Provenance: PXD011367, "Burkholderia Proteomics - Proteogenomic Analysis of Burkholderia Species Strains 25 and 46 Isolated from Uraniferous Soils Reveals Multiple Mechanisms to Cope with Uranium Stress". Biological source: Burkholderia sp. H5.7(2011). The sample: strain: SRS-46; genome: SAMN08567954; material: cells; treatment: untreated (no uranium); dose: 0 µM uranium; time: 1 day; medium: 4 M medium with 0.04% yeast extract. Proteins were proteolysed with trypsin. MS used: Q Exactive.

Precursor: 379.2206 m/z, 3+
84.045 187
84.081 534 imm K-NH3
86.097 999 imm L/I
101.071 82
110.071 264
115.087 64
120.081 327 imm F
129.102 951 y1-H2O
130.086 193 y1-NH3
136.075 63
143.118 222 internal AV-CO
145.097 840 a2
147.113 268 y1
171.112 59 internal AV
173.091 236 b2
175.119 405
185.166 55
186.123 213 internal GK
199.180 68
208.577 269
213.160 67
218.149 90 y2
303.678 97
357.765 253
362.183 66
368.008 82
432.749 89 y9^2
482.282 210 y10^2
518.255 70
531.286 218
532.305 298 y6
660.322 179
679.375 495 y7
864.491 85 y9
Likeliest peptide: TAVGKFGGSLAK
Conf.: 99%
PTMs: none
Monoisotopic mass: 1134.6397 Da
Precursor mass error: +0.2 ppm
Bond coverage: 6 of 11
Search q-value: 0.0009
Neutral mass: 1134.640 Da
Stretches of unproven order: T1-A2, G4-K5, G7-L10